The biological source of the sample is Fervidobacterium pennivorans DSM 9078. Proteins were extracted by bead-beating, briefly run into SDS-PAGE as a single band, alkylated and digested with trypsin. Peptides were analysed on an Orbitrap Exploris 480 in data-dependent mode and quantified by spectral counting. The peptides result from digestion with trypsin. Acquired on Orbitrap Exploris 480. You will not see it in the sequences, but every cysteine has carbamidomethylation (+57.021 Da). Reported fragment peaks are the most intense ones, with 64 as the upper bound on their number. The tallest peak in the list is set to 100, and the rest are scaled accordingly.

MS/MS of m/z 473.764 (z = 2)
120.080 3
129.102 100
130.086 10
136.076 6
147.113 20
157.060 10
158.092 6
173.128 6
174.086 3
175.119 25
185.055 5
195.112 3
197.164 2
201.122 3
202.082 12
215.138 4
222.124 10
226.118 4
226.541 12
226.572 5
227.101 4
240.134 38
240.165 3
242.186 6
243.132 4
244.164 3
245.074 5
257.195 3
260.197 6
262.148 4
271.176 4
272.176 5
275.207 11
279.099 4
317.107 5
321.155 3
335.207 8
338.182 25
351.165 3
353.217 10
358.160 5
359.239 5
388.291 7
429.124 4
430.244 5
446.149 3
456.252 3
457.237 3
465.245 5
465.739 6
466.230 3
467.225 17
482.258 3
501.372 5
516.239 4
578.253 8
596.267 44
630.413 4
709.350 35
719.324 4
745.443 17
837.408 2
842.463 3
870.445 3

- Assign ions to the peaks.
  129.10 -> y1-H2O, 130.09 -> y1-NH3, 147.11 -> y1, 174.09 -> a2, 185.06 -> b2-NH3, 202.08 -> b2, 257.20 -> y2-H2O, 275.21 -> y2, 317.11 -> b3, 388.29 -> y3, 429.12 -> b4-NH3, 430.24 -> y7 2+, 446.15 -> b4, 465.25 -> parent-NH3 2+, 501.37 -> y4, 630.41 -> y5, 745.44 -> y6, 842.46 -> y7-NH3

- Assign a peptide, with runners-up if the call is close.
  - SNDEILKK (0.99)

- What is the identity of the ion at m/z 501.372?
  At m/z 501.372: y4, corresponding to the last 4 residues (ILKK), charge 1+.